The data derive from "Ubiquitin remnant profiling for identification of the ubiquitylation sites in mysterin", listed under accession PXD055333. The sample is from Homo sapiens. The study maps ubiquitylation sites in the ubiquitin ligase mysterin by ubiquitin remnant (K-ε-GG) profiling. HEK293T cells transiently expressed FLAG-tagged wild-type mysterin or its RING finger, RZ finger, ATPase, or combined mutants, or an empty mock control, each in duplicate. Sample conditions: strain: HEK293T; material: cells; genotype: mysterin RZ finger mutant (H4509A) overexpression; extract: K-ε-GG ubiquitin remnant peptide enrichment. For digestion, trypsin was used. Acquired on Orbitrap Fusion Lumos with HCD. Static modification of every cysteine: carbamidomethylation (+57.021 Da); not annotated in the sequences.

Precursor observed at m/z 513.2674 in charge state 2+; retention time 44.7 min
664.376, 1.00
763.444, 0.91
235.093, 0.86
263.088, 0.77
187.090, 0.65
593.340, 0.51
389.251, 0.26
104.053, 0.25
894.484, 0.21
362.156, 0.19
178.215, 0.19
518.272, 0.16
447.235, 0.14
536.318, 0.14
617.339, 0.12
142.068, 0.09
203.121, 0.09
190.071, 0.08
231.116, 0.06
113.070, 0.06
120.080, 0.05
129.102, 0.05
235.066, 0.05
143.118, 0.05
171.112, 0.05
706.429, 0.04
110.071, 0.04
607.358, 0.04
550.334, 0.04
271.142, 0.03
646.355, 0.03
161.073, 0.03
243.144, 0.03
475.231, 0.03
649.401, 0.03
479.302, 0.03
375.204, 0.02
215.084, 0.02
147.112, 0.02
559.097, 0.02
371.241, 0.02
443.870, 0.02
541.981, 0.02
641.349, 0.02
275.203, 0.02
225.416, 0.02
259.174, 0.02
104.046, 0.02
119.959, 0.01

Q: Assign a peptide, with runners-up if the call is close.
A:
  MMVAGFK(+114.04)K (very high, 98%)

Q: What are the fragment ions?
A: {"y5": 664.376, "y6": 763.444, "a2": 235.093, "b2": 263.088, "y4": 593.340, "y2": 389.251, "immonium M": 104.053, "y7": 894.484, "b3": 362.156, "AGFK(+114.04) internal": 518.272, "GFK(+114.04) internal": 447.235, "y3": 536.318, "MV-CO internal": 203.121, "MV internal": 231.116, "immonium F": 120.080, "y1-H2O": 129.102, "VA-CO internal": 143.118, "VA internal": 171.112, "VAGF internal": 375.204, "y1": 147.112, "y2-H2O": 371.241}

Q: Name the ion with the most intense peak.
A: mz=664.376; ion=y5; description=the last 5 residues (AGFKK), charge 1+

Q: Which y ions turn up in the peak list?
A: y1, y2, y3, y4, y5, y6 and y7.